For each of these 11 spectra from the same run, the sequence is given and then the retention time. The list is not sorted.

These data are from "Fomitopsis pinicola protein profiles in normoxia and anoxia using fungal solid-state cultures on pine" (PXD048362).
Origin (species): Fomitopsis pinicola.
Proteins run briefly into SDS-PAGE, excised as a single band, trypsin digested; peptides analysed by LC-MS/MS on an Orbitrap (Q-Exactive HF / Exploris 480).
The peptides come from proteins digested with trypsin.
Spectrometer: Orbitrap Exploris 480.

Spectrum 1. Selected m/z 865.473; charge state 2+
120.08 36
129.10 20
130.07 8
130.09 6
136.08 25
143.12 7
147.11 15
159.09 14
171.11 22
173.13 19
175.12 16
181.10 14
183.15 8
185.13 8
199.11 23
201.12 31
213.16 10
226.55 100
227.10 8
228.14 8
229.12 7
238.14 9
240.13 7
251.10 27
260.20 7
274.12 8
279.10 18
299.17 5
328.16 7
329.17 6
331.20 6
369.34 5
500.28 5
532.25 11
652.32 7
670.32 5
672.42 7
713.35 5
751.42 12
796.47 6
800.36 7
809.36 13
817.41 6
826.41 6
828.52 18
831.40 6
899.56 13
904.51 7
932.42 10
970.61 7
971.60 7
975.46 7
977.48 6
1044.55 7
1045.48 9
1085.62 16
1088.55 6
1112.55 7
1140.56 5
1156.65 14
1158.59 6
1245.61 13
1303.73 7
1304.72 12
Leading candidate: DIPTFADAAGVADLIIK
Match probability: 99%
Explained peaks:
  120.08 immonium F
  129.10 y1-H2O
  130.09 y1-NH3
  147.11 y1
  201.12 a2
  228.14 AGV internal
  229.12 b2
  260.20 y2
  299.17 AAGV internal
  532.25 PTFAD internal
  672.42 y6
  751.42 y15^2+
  828.52 y8
  831.40 b8
  899.56 y9
  970.61 y10
  971.60 y10 iso1
  1085.62 y11
  1156.65 y12
  1303.73 y13
RT (min): 98.7

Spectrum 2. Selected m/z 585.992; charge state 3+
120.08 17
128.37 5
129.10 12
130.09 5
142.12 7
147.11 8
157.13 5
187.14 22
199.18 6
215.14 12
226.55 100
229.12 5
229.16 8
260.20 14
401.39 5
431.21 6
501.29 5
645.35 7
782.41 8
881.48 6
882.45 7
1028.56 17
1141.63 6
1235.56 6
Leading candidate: LTTDLAIFVHNVGDLK
Match probability: 99%
Explained peaks:
  120.08 immonium F
  129.10 y1-H2O
  130.09 y1-NH3
  147.11 y1
  187.14 a2
  215.14 b2
  229.12 DL internal
  260.20 y2
  431.21 b4
  645.35 y6
  782.41 y7
  881.48 y8
  1028.56 y9
  1141.63 y10
RT (min): 81.2

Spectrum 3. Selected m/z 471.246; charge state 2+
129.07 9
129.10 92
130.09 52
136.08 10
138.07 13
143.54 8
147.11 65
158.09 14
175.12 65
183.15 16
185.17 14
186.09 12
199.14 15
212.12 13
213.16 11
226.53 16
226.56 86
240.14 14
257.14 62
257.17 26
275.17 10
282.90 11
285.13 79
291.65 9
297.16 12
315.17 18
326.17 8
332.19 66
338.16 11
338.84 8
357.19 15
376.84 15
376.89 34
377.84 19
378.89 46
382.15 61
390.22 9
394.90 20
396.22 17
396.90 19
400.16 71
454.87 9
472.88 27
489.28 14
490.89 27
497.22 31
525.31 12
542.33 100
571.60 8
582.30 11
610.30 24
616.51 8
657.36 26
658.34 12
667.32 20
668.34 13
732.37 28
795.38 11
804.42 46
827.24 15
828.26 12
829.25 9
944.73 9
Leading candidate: HFDPIGQK
Match probability: 99%
Explained peaks:
  129.10 y1-H2O
  130.09 y1-NH3
  147.11 y1
  158.09 GQ-CO internal
  186.09 GQ internal
  257.14 a2
  275.17 y2
  285.13 b2
  315.17 y3-NH3
  326.17 DPI internal
  332.19 y3
  382.15 b3-H2O
  396.22 PIGQ internal
  400.16 b3
  497.22 b4
  525.31 y5-NH3
  542.33 y5
  582.30 a5
  610.30 b5
  657.36 y6
  667.32 b6
  795.38 b7
  804.42 y7
RT (min): 19.5

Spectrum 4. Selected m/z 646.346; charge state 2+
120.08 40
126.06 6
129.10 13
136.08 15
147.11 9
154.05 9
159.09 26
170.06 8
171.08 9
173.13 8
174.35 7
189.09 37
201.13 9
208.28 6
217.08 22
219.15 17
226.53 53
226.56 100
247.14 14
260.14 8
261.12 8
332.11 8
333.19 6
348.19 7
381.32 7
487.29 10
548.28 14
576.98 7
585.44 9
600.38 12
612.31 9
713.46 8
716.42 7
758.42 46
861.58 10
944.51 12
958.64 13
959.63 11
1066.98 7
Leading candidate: VFTWPLTNWK
Match probability: 99%
Explained peaks:
  120.08 immonium F
  129.10 y1-H2O
  147.11 y1
  159.09 immonium W
  219.15 a2
  247.14 b2
  333.19 y2
  348.19 b3
  548.28 y4
  612.31 PLTNW internal
  758.42 y6
  944.51 y7
RT (min): 88.0

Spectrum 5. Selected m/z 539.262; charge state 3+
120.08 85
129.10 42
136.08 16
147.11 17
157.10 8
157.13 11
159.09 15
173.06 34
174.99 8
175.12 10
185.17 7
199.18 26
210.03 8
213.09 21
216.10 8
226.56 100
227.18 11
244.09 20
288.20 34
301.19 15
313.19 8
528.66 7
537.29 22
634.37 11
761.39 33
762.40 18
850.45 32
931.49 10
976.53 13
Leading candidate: DGASPDPSKPNFDIR
Match probability: 99%
Explained peaks:
  120.08 immonium F
  173.06 b2
  175.12 y1
  216.10 a3
  244.09 b3
  288.20 y2
  313.19 PSK internal
  537.29 y9^2+
  761.39 y6
  976.53 y8
RT (min): 40.6

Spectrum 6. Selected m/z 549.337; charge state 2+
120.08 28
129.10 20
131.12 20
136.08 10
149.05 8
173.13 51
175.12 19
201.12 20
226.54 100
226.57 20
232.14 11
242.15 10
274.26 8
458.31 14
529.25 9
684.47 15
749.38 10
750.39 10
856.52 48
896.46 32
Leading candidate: LQGDLIILGR
Match probability: 99%
Explained peaks:
  175.12 y1
  232.14 y2
  242.15 b2
  458.31 y4
  684.47 y6
  856.52 y8
RT (min): 67.6

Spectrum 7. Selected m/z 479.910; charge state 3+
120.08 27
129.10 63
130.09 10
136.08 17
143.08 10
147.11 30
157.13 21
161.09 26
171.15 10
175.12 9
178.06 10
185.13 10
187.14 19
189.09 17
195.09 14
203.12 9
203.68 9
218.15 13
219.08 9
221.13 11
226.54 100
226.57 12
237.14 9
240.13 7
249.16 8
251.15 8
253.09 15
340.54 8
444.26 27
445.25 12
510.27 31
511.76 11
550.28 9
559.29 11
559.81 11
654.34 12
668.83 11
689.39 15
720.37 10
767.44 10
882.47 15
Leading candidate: TSMVHDLADHLAK
Match probability: 99%
Explained peaks:
  129.10 y1-H2O
  130.09 y1-NH3
  147.11 y1
  161.09 a2
  189.09 b2
  218.15 y2
  510.27 y9^2+
  559.81 y10^2+
  767.44 y7
  882.47 y8
RT (min): 36.8

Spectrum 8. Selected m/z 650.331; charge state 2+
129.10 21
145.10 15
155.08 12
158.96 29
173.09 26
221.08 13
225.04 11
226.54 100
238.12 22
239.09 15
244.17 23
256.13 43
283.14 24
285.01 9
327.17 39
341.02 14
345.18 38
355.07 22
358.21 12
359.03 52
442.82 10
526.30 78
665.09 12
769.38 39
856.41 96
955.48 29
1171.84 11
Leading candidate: ATTAVSGADPANPK
Match probability: 99%
Explained peaks:
  129.10 y1-H2O
  145.10 a2
  155.08 b2-H2O
  173.09 b2
  244.17 y2
  256.13 b3-H2O
  283.14 PAN internal
  327.17 b4-H2O
  345.18 b4
  358.21 y3
  526.30 y5
  769.38 y8
  856.41 y9
  955.48 y10
RT (min): 16.9

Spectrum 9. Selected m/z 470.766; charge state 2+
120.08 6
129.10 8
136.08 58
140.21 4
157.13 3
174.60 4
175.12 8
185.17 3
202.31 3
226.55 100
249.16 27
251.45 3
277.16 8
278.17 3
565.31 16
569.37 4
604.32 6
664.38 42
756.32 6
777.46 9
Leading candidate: YLVYNLR
Match probability: 99%
Explained peaks:
  136.08 immonium Y
  175.12 y1
  249.16 a2
  277.16 b2
  565.31 y4
  664.38 y5
  777.46 y6
RT (min): 48.9

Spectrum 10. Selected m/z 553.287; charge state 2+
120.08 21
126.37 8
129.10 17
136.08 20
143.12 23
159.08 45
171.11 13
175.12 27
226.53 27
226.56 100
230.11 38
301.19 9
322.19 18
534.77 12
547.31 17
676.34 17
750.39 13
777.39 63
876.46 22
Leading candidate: TGAVTELVC[Carbamidomethyl]R
Match probability: 99%
Explained peaks:
  143.12 AV-CO internal
  159.08 b2
  171.11 AV internal
  175.12 y1
  230.11 b3
  547.31 y4
  676.34 y5
  777.39 y6
  876.46 y7
RT (min): 37.2

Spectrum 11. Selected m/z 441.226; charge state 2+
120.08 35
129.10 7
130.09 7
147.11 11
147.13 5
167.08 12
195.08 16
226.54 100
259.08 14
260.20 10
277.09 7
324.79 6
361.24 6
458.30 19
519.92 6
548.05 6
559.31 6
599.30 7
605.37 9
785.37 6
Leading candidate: EM[Oxidation]FPTLK
Match probability: 99%
Explained peaks:
  120.08 immonium F
  129.10 y1-H2O
  130.09 y1-NH3
  147.11 y1
  259.08 b2-H2O
  260.20 y2
  277.09 b2
  361.24 y3
  458.30 y4
  605.37 y5
RT (min): 51.9